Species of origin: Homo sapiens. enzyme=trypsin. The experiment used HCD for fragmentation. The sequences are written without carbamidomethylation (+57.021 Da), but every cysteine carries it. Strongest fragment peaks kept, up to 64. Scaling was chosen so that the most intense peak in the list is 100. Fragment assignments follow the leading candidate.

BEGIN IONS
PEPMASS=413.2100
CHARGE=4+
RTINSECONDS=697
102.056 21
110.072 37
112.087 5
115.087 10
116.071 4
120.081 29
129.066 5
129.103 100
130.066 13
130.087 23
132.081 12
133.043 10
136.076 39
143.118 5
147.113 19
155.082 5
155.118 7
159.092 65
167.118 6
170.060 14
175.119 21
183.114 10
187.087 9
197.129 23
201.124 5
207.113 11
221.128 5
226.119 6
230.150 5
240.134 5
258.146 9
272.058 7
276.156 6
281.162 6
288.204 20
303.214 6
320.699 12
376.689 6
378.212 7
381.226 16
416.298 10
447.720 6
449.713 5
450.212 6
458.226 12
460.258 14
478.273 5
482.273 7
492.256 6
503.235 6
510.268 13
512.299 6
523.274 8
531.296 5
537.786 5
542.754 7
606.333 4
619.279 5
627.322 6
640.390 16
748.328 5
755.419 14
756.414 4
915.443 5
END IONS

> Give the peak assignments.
{"110.072": "imm. H", "112.087": "imm. R-NH3", "120.081": "imm. F", "129.103": "y1-H2O", "130.087": "y1-NH3", "133.043": "imm. C(cam)", "147.113": "y1", "159.092": "imm. W", "230.150": "b2", "303.214": "y2", "320.699": "y5^2", "378.212": "y6^2", "416.298": "y3", "449.713": "y7-NH3^2", "458.226": "y7^2", "460.258": "b4-H2O", "531.296": "b5-H2O", "542.754": "y8-NH3^2", "640.390": "y5", "755.419": "y6", "915.443": "y7"}

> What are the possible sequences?
KTFTAWCN(deam)SHLRK
P(correct): 0.99

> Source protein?
Alpha-actinin-1 (ACTN1, P12814), residues 35 to 47; it is shared, with other genes numbering 3.

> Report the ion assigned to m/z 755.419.
m/z 755.419 is due to y6, that is, the last 6 residues (NSHLRK), charge 1+.

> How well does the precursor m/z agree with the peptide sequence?
The mass error is -2.1 ppm, as the calculated m/z is 413.2109.